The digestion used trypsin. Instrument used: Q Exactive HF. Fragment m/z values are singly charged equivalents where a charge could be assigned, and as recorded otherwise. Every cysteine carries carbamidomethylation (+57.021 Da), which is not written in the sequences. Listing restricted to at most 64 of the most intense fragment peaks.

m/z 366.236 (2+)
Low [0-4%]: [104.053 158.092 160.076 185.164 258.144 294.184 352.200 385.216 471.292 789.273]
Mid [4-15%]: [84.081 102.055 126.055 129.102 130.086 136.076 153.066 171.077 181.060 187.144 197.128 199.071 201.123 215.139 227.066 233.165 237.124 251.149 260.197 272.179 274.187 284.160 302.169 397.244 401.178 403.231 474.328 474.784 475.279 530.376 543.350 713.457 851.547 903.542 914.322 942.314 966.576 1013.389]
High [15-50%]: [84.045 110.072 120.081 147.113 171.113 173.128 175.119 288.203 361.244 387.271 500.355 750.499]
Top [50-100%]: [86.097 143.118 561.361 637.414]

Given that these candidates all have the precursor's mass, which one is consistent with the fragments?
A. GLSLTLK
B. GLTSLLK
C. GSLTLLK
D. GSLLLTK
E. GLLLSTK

A

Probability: 0.98
Ions assigned:
y1 +K	147.113
y2 +L	260.197
y3 +T	361.244
y4 +L	474.328
y5 +S	561.361
b2 +GL	171.113
b3 +S	258.144
y1-H2O	129.102
y1-NH3	130.086
y5-H2O	543.350
y5-H2O²⁺	272.179
a2	143.118
internal SLT-H2O	284.160
internal SLT	302.169
imm K-NH3	84.081
imm L/I	86.097